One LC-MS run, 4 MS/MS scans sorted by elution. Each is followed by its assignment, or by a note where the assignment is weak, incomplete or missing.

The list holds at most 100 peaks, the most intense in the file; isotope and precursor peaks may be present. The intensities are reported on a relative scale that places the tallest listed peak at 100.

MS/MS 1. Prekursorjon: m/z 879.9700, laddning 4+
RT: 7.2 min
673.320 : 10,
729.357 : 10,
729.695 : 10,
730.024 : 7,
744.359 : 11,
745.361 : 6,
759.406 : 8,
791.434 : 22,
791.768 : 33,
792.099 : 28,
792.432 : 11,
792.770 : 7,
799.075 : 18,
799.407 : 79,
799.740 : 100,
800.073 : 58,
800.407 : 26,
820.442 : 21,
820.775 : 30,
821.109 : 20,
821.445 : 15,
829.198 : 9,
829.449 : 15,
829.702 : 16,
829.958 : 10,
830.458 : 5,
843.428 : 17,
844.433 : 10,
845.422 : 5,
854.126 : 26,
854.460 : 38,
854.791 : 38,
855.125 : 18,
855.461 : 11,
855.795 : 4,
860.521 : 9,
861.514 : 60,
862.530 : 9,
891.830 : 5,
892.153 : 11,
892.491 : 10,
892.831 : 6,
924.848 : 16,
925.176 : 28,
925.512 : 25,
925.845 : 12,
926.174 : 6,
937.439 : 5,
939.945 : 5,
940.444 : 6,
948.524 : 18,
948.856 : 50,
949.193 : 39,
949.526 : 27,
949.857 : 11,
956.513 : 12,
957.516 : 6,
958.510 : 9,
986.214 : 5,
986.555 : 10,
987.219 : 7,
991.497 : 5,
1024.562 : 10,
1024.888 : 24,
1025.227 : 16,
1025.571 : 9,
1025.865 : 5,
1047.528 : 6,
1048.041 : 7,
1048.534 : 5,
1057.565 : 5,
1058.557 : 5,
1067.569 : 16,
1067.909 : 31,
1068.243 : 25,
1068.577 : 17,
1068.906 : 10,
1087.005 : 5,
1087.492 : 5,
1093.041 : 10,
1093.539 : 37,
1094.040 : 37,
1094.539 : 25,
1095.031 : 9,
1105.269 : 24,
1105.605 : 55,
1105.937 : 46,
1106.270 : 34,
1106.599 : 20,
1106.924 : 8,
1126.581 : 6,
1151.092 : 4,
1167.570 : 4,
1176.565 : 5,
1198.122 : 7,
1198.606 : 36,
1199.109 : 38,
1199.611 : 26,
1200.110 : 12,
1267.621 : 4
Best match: unknown

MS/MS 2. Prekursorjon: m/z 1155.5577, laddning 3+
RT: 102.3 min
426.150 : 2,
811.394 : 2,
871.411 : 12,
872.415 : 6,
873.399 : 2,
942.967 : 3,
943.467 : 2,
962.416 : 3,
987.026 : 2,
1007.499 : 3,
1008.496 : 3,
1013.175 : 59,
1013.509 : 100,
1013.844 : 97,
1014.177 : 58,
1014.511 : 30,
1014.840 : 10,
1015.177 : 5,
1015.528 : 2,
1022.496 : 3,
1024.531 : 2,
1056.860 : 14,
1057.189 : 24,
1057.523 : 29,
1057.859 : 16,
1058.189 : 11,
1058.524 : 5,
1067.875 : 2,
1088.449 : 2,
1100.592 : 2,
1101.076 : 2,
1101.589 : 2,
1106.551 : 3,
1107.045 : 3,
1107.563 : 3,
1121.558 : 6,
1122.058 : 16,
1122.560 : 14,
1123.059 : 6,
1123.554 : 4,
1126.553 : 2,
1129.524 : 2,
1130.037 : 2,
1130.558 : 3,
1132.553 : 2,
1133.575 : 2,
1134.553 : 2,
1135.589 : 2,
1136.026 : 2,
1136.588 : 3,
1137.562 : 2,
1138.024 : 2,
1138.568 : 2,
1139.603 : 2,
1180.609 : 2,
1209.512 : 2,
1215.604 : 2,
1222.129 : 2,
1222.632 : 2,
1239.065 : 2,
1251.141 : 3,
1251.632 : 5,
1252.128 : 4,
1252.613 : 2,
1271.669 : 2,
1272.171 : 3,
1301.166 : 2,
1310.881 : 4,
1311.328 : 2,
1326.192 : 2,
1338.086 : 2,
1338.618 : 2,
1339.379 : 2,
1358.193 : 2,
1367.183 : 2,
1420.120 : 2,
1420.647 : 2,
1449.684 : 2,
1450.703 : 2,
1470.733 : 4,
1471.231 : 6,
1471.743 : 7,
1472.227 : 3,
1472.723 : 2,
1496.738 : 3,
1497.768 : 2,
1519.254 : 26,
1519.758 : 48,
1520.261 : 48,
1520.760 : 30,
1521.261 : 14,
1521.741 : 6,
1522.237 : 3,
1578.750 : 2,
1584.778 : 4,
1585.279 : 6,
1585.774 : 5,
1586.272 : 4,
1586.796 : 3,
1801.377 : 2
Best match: MYMPPENVAAFVVEPIQGEGGYIVPPMDFHK at M+2
Probability: 90%
Assigned peaks:
426.150	b3
871.411	y7
872.415	y7 isotope
942.967	y17++
943.467	y17++ isotope
962.416	b8
1007.499	y18++
1013.175	y28+++
1013.509	y28+++ isotope
1013.844	y28+++ 2nd isotope
1014.177	y28+++ 3rd isotope
1056.860	y29+++
1057.189	y29+++ isotope
1057.523	y29+++ 2nd isotope
1057.859	y29+++ 3rd isotope
1106.551	y20++
1107.045	y20++ isotope
1215.604	y22++
1251.141	y23++
1251.632	y23++ isotope
1252.128	y23++ 2nd isotope
1449.684	b13
1470.733	y27++
1471.231	y27++ isotope
1471.743	y27++ 2nd isotope
1519.254	y28++
1519.758	y28++ isotope
1520.261	y28++ 2nd isotope
1520.760	y28++ 3rd isotope
1578.750	b14
1584.778	y29++
1585.279	y29++ isotope
1585.774	y29++ 2nd isotope
1586.272	y29++ 3rd isotope

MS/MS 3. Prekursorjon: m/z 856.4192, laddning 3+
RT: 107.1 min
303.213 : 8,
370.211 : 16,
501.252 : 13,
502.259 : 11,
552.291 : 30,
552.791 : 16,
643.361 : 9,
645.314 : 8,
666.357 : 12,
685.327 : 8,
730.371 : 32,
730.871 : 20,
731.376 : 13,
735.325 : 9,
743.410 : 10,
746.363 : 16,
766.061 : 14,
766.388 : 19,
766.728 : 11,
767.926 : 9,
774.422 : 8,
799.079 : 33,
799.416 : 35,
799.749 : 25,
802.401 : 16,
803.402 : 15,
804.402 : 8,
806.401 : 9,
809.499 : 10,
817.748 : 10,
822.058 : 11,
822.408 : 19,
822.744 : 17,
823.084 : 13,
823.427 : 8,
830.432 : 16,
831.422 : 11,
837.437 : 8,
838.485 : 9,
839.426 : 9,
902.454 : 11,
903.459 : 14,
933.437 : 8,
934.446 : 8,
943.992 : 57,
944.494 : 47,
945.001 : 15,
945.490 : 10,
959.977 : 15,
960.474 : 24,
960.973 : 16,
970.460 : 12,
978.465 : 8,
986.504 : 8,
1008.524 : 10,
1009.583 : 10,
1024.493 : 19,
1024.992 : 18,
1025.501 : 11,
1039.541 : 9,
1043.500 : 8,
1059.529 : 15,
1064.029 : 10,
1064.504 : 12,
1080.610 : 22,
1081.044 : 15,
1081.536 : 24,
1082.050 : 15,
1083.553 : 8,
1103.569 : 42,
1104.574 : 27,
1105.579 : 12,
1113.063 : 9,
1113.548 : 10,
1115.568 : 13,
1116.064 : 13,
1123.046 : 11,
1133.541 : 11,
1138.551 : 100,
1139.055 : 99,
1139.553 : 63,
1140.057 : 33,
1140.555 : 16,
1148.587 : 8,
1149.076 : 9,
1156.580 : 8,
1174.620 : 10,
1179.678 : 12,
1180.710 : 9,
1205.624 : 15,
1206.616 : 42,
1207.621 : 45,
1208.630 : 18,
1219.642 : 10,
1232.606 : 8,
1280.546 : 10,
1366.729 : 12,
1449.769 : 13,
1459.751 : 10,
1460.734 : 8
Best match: YKDLQ[Deamidated]DIIAILGMDELSDDDKR
Probability: 65%
Could also be: something unlisted - 35%
Assigned peaks:
303.213	y2
735.325	y6
902.454	y16++
959.977	y17++
960.474	b17++
960.973	b17++ isotope
1024.493	y18++
1024.992	y18++ isotope
1025.501	y18++ 2nd isotope
1081.044	y19++
1138.551	y20++
1139.055	y20++ isotope
1139.553	y20++ 2nd isotope
1140.057	y20++ 3rd isotope
1280.546	y11

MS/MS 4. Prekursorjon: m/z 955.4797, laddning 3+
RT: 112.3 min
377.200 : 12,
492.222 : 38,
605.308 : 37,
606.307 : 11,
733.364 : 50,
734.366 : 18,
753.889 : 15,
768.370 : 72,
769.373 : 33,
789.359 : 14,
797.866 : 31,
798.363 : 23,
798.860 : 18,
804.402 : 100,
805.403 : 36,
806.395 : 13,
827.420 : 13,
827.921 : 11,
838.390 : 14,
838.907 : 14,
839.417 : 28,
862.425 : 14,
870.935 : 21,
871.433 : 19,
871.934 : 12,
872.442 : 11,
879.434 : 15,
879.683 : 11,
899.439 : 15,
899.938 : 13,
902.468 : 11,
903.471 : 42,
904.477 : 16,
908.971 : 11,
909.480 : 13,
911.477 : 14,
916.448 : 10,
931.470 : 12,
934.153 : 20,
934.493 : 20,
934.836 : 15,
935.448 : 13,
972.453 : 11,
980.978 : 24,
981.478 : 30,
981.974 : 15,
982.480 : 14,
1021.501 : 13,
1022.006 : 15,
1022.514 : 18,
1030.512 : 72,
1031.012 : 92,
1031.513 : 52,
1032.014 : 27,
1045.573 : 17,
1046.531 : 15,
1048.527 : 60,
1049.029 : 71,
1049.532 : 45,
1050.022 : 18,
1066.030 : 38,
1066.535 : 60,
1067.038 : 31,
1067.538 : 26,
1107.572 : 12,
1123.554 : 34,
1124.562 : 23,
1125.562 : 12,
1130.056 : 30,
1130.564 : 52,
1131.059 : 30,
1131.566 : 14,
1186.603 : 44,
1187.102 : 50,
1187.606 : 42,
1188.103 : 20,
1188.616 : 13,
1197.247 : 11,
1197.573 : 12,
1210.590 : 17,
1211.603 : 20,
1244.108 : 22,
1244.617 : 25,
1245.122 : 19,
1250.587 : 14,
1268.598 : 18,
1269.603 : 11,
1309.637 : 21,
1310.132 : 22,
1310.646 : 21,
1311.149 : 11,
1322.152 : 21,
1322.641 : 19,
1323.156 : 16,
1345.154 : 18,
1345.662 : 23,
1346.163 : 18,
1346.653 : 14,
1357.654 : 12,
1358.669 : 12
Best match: THLMDAVPLTLGQEFSGYVAQLDMAR at M+1
Probability: 99%
Assigned peaks:
377.200	y3
492.222	y4
605.308	y5
606.307	y5 isotope
733.364	y6
734.366	y6 isotope
753.889	b14++
768.370	b7
769.373	b7 isotope
804.402	y7
805.403	y7 isotope
827.420	b15++
827.921	b15++ isotope
862.425	b16-NH3++
870.935	b16++
871.433	b16++ isotope
871.934	b16++ 2nd isotope
872.442	b16++ 3rd isotope
899.439	b17++
899.938	b17++ isotope
903.471	y8
904.477	y8 isotope
972.453	b18-NH3++
980.978	b18++
981.478	b18++ isotope
981.974	b18++ 2nd isotope
982.480	b18++ 3rd isotope
1021.501	b19-H2O++
1022.006	b19-H2O++ isotope
1022.514	b19-H2O++ 2nd isotope
1030.512	b19++
1031.012	b19++ isotope
1031.513	b19++ 2nd isotope
1032.014	b19++ 3rd isotope
1048.527	y19++
1049.029	y19++ isotope
1049.532	y19++ 2nd isotope
1066.030	b20++
1066.535	y9
1067.538	y9 isotope
1123.554	y10
1124.562	y10 isotope
1125.562	y10 2nd isotope
1130.056	b21++
1130.564	b21++ isotope
1131.059	b21++ 2nd isotope
1131.566	b21++ 3rd isotope
1186.603	b22++
1187.102	b22++ isotope
1187.606	b22++ 2nd isotope
1188.103	b22++ 3rd isotope
1210.590	y11
1211.603	y11 isotope
1244.108	b23++
1244.617	b23++ isotope
1245.122	b23++ 2nd isotope
1309.637	b24++
1310.132	b24++ isotope
1345.154	b25++
1345.662	b25++ isotope
1346.163	b25++ 2nd isotope
1357.654	y12
1358.669	y12 isotope

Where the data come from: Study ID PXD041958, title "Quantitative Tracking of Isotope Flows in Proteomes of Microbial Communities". The study develops a proteomic stable isotope probing method that identifies and quantifies 15N incorporation into thousands of proteins from microbial community samples. It was validated with acid mine drainage biofilm standards of known 15N enrichment and then used to follow 15N flow from established into regrowing biofilms over time. These runs are repeat injections of one dynamic SIP sample at the first time point. Recorded for this sample: organism: acid mine drainage microbial community; material: biofilm; time: time point 0; setting: laboratory bioreactor, 40 °C, aerobic. The peptides come from proteins digested with trypsin. Mass spectrometer: LTQ Orbitrap Velos. Fragmentation method: CID.